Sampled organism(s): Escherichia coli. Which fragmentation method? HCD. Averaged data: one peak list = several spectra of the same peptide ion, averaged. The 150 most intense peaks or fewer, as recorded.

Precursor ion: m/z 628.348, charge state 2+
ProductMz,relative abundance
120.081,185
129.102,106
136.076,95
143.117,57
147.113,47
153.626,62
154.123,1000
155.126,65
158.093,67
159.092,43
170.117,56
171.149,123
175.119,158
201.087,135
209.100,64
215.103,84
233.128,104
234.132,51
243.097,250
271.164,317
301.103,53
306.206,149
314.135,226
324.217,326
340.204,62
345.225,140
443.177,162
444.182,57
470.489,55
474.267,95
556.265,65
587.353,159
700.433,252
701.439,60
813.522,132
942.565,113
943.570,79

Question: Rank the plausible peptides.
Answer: (fo)-DVAEILLEGLR (0.99)

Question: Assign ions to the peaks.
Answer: 700.433 = y6, 243.097 = b2, 314.135 = b3, 443.177 = b4, 587.353 = y5, 175.119 = y1, 345.225 = y3, 813.522 = y7, 942.565 = y8, 474.267 = y4, 215.103 = a2, 943.570 = y8+i, 158.093 = y1-17, 556.265 = b5, 701.439 = y6+i, 444.182 = b4+i

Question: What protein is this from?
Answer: Glutamine--fructose-6-phosphate aminotransferase [isomerizing] (glmS, P17169), residues 12 to 22.